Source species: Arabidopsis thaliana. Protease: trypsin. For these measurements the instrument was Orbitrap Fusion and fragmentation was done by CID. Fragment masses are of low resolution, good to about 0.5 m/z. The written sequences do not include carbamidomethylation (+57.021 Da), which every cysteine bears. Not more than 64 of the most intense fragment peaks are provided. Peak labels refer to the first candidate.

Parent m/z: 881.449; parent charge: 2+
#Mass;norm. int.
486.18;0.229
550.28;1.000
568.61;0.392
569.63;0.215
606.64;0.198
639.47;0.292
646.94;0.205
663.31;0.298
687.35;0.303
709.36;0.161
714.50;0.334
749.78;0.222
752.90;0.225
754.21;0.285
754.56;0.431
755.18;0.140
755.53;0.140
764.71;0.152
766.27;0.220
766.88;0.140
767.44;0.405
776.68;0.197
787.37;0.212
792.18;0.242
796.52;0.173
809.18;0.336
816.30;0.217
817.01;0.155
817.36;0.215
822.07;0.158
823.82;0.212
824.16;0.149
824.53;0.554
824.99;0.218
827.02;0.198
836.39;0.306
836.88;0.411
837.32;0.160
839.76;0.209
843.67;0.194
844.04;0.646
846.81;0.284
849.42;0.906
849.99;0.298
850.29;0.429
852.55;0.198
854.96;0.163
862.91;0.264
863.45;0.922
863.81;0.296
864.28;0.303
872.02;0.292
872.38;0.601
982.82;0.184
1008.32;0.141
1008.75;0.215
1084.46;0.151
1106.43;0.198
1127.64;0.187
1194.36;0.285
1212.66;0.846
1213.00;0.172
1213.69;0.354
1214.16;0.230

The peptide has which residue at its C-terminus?
A, alanine.

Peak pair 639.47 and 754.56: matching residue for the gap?
Difference 115.09, in line with aspartate (D) (residue mass 115.03).

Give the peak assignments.
y5 at 550.28, y6 at 663.31, y9 at 1008.32, y11 at 1194.36, b5 at 568.61, b6 at 639.47, b7 at 754.56, b11 at 1212.66, y10-NH3 at 1106.43, prec-H2O(2+) at 872.38

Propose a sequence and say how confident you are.
  KKVVIADCGQLPM(+15.99)SEA (very strong)